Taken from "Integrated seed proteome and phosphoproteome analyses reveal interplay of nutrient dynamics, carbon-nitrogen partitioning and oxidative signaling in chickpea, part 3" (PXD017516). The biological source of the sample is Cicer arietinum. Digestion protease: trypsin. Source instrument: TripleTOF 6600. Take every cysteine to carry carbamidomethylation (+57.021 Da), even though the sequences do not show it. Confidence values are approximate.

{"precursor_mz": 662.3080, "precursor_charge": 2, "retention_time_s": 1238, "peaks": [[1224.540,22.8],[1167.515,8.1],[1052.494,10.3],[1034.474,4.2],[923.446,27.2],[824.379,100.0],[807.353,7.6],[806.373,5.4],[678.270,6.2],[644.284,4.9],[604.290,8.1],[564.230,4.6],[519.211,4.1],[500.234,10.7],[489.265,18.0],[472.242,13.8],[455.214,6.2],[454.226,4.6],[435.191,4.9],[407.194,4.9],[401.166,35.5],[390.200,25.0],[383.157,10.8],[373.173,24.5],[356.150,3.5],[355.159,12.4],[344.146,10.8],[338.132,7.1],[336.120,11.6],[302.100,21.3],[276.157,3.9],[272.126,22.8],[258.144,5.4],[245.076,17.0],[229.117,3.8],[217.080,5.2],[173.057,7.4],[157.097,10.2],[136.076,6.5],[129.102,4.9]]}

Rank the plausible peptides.
VGDEVYGDVNEK, 0.99

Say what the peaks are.
129.102: a2
136.076: imm. Y
157.097: b2
173.057: internal GD
217.080: internal DE-CO
229.117: internal EV
245.076: internal DE
258.144: y2-H2O
272.126: b3
276.157: y2
302.100: internal GDE
336.120: internal YGD
344.146: internal DEV
373.173: y3-NH3
383.157: b4-H2O
390.200: y3
401.166: b4
435.191: internal VYGD
472.242: y4-NH3
489.265: y4
500.234: b5
604.290: y5
644.284: y6-NH3
806.373: y7-H2O
807.353: y7-NH3
824.379: y7
923.446: y8
1034.474: y9-H2O
1052.494: y9
1167.515: y10
1224.540: y11

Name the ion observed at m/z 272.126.
For m/z 272.126, the assignment is b3: the first 3 residues (VGD), charge 1+.